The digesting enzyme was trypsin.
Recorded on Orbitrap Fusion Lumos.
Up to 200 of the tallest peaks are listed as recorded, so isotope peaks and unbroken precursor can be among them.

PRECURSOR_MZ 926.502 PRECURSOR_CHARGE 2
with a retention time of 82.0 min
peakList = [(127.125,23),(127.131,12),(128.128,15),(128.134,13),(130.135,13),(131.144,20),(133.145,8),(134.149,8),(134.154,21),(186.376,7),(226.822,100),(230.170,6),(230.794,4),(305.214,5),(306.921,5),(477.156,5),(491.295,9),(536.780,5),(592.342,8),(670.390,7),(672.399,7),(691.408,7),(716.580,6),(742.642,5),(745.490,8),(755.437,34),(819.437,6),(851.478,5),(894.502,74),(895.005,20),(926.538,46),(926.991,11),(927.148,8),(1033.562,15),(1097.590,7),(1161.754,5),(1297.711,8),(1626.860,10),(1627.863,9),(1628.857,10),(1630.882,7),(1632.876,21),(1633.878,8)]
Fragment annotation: y6 672.399; y7 819.437; b1 491.295; b2 592.342; b3 691.408; b6 1033.562; y7-CH4SO 755.437; y10-CH4SO 1097.590; y12-CH4SO 1297.711; parent-CH4SO 2+ 894.502; whole tag 305.214; tag reporter 127.125; tag reporter 127.131; tag reporter 128.128; tag reporter 128.134; tag reporter 130.135; tag reporter 131.144; tag reporter 133.145; tag reporter 134.149; tag reporter 134.154; parent-CH4SO 2+ M+1 895.005
Best hit: [TMTpro]-WTVNLDM[Oxidation]PSLSLR, 90%
Modified residues: a TMTpro tag on the N-terminus and oxidation on M7 | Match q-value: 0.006 | Observed mass: 1850.989 Da